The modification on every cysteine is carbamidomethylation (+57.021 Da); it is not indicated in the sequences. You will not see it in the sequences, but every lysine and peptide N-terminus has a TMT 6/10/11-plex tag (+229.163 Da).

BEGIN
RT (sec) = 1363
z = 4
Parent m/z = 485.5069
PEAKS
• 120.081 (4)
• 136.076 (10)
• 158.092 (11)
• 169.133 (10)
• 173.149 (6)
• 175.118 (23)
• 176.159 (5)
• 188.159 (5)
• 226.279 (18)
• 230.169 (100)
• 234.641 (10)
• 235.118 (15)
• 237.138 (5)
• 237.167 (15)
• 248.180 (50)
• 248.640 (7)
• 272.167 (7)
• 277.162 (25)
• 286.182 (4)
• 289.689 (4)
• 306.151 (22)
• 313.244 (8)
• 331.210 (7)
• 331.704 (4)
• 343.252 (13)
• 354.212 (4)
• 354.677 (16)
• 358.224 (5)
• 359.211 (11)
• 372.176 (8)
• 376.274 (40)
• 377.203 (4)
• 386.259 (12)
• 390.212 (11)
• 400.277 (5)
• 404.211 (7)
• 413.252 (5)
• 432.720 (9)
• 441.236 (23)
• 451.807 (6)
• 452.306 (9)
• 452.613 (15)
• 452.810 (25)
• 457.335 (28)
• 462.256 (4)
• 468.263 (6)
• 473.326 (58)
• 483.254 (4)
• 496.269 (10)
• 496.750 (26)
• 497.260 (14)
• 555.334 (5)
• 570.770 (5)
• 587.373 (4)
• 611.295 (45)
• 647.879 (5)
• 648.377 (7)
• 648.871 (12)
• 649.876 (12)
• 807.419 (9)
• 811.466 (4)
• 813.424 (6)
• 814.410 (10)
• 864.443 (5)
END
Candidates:
#1 EHDPVGQM(ox)VNNPK	very high
Mods: oxidation on M8
Formula: C77[13C]8H137N21[15N]2O26S
Calculated mass: 1938.0035 Da
Bonds covered: 10 of 12
Protein match: Exportin-2 (CSE1L, P55060)
Species: Homo sapiens
Order not fixed by the main ion series: M8-N10
Interpreted peaks: 230.17 is intact tag | 473.33 is y2 | 611.30 is b3 | 376.27 is y1 | 496.75 is b7++ | 306.15 is b3++ | 354.68 is b4++ | 237.17 is y2++ | 359.21 is b1 | 496.27 is b2 | 807.42 is b5 | 432.72 is b6++ | 404.21 is b5++ | 248.64 is b2++ | 864.44 is b6 | 587.37 is y3

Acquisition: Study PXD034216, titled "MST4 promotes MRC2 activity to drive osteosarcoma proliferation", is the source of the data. In terms of species, the sample is from Homo sapiens. The digesting enzyme was trypsin. Spectra from Orbitrap Fusion, fragmentation method HCD.